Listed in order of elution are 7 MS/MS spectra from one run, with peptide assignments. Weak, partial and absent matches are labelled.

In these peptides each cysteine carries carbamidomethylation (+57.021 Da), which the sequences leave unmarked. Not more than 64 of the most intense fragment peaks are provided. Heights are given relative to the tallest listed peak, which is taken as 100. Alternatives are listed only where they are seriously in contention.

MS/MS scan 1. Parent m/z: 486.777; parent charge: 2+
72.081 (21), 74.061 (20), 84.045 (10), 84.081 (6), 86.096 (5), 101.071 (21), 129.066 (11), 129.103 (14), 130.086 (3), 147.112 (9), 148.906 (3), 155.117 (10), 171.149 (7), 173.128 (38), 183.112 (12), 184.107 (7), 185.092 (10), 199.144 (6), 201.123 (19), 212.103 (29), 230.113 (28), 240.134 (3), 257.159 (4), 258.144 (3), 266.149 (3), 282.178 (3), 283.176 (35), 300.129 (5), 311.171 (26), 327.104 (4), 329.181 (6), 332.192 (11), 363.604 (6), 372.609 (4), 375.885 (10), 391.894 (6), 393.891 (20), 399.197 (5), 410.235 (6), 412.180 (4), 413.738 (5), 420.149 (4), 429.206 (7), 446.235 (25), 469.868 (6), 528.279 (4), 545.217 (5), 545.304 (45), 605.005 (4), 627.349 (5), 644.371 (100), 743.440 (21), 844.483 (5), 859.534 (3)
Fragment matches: nothing assigned
Peptide call: unidentified

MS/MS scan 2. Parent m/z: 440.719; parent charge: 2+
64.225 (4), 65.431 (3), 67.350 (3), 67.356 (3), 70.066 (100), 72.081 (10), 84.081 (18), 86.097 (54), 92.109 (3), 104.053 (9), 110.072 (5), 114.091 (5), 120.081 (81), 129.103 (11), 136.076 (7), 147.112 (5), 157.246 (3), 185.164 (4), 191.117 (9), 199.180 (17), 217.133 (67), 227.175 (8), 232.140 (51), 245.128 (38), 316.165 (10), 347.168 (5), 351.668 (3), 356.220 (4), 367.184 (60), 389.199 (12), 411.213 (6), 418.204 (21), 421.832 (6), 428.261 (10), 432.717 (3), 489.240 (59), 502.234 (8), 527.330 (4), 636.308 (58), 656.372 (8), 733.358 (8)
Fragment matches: nothing assigned
Peptide call: none found

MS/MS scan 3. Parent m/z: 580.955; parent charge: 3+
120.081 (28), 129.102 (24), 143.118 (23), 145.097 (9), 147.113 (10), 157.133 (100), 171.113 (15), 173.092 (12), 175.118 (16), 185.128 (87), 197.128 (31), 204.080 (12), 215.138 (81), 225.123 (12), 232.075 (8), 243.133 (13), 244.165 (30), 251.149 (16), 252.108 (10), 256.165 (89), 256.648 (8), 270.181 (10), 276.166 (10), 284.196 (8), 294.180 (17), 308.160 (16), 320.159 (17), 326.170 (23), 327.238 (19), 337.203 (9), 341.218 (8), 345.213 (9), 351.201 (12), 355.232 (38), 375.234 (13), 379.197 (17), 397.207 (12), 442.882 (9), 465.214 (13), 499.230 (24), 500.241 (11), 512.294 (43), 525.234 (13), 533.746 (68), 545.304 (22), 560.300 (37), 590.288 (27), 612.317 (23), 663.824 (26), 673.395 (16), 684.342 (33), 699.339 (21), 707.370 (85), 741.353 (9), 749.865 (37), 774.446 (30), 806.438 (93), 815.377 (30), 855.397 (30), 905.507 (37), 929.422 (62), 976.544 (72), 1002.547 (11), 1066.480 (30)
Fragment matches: nothing assigned
Peptide call: no confident match
Some peaks fit a peptide that may have been co-isolated: AIAVVFGASTPK (2+, m/z 580.84): y1+ 147.11, b2+ 185.13, y2+ 244.17, b3+ 256.17, y3+ 345.21, b4+ 355.23, y6+ 560.30, y7+ 707.37, y8+ 806.44, y9+ 905.51, y10+ 976.54

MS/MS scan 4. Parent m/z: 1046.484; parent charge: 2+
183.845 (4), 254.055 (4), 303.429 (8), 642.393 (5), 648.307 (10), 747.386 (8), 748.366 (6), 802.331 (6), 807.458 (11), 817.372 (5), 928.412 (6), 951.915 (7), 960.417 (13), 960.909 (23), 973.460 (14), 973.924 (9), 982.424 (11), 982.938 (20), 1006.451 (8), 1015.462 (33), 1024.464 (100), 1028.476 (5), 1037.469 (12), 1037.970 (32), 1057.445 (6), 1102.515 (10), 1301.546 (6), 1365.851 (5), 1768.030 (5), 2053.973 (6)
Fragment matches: nothing assigned
Peptide call: unknown

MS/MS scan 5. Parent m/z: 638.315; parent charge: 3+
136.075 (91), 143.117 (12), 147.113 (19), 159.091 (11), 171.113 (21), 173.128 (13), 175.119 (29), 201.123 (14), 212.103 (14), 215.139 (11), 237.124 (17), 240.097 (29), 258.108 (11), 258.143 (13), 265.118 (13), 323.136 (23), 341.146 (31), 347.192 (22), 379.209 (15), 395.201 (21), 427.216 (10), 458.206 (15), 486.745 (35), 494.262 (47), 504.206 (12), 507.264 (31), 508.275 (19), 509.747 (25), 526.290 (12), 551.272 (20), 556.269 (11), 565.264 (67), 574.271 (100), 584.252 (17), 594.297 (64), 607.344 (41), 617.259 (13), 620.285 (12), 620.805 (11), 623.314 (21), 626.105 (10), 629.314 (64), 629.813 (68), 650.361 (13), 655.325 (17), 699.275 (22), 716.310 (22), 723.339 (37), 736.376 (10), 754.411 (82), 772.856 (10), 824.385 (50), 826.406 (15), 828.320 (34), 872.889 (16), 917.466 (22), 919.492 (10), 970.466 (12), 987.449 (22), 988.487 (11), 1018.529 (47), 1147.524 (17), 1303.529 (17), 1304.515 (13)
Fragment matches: nothing assigned
Peptide call: not identified
Some peaks fit a peptide that may have been co-isolated: GNPTVEVEVYTESGAFGR (3+, m/z 637.97): y1+ 175.12, y3+ 379.21, y5+ 507.26, y6+ 594.30, y7+ 723.34, y8+ 824.39, y9+ 987.45

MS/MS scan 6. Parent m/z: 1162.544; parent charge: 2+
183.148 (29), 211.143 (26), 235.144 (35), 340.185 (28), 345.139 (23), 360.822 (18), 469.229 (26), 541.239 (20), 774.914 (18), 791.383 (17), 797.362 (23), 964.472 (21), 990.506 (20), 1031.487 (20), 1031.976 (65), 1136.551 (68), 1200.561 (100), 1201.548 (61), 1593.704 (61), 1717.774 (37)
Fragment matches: nothing assigned
Peptide call: not identified

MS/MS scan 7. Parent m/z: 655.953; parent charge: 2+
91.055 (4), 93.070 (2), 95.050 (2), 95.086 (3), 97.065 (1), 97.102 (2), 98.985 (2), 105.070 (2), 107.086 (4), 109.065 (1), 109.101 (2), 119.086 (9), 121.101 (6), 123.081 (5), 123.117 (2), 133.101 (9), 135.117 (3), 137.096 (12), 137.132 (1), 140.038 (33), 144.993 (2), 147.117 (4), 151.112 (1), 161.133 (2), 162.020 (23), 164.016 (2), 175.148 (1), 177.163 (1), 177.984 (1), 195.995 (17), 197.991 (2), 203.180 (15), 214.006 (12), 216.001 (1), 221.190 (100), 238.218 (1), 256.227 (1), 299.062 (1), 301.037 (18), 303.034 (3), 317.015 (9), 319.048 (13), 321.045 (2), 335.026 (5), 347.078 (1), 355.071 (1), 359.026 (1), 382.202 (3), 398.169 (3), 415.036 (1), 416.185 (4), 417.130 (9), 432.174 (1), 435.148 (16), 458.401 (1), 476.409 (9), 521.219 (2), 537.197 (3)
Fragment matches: nothing assigned
Peptide call: no peptide assigned

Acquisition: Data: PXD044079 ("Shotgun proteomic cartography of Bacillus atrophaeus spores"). Source species: Bacillus atrophaeus ATCC 9372. Conditions of this sample: strain: ATCC 9372; material: spores; extract: SDS-PAGE single band, trypsin digest. The proteins underwent trypsin digestion. The mass spectrometer was Q Exactive HF.